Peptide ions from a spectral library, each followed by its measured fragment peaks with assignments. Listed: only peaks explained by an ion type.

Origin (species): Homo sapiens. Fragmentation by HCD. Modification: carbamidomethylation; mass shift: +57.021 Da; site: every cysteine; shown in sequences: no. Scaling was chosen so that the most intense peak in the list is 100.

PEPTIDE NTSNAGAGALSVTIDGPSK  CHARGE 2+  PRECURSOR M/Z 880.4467
127.087   16 [GP-CO internal]
129.066   6 [AG internal]
129.103   23 [y1-H2O]
130.087   9 [y1-NH3]
147.113   24 [y1]
155.082   7 [GP internal]
186.088   12 [NA internal]
188.103   31 [a2]
198.088   11 [b2-H2O]
199.072   10 [b2-NH3]
200.103   11 [AGA internal]
202.083   12 [SN internal]
215.139   7 [TI internal]
216.098   61 [b2]
242.114   7 [GPS internal]
257.125   8 [AGAG internal]
273.120   11 [SNA internal]
285.120   16 [b3-H2O]
303.131   9 [b3]
331.198   20 [y3]
370.210   10 [y4-H2O]
374.168   6 [TSNA internal]
388.220   100 [y4]
399.163   10 [b4-H2O]
400.147   6 [b4-NH3]
471.185   11 [b5-NH3]
485.235   7 [y5-H2O]
488.211   15 [b5]
503.247   48 [y5]
528.206   8 [b6-NH3]
616.332   23 [y6]
699.370   7 [y7-H2O]
717.380   46 [y7]
816.446   13 [y8]
903.482   33 [y9]
1016.565   18 [y10]
1087.603   11 [y11]
1144.624   34 [y12]
1215.663   10 [y13]
1272.681   16 [y14]
Conf.: 0.99

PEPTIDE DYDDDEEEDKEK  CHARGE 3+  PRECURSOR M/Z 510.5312
129.103   6 [y1-H2O]
130.087   3 [y1-NH3]
136.077   27 [immonium Y]
147.113   3 [y1]
203.067   6 [DD-CO internal]
231.062   7 [DD internal]
245.078   3 [DE internal]
251.104   100 [a2]
258.146   4 [y2-H2O]
261.088   3 [b2-H2O]
276.157   4 [y2]
279.098   4 [b2]
346.089   6 [DDD internal]
404.249   6 [y3]
502.218   4 [y8-H2O++]
568.731   14 [y9++]
617.250   4 [y10-H2O++]
626.249   61 [y10++]
648.322   9 [y5]
777.362   22 [y6]
906.405   8 [y7]
Conf.: 0.99

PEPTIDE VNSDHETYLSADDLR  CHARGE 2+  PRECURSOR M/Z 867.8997
110.071   10 [immonium H]
131.081   11 [SA-CO internal]
136.076   22 [immonium Y]
159.077   21 [SA internal]
173.129   39 [LS-CO internal]
175.119   17 [y1]
187.071   5 [AD internal]
201.123   14 [LS internal]
249.098   3 [HE-H2O internal]
253.093   10 [DH internal]
267.108   5 [HE internal]
271.177   5 [y2-NH3]
274.103   9 [SAD internal]
288.203   100 [y2]
302.100   9 [ADD internal]
389.131   14 [SADD internal]
403.231   14 [y3]
454.165   3 [NSDH internal]
500.250   11 [y4-H2O]
518.261   16 [y4]
525.243   11 [a5]
553.237   11 [b5]
589.293   5 [y5]
660.315   14 [y11++]
676.328   24 [y6]
682.280   14 [b6]
783.322   9 [b7]
789.412   14 [y7]
858.898   4 [parent-H2O++]
918.396   4 [a8]
946.385   4 [b8]
952.470   22 [y8]
1053.517   41 [y9]
1059.464   4 [b9]
1146.516   3 [b10]
1182.562   25 [y10]
Conf.: 0.99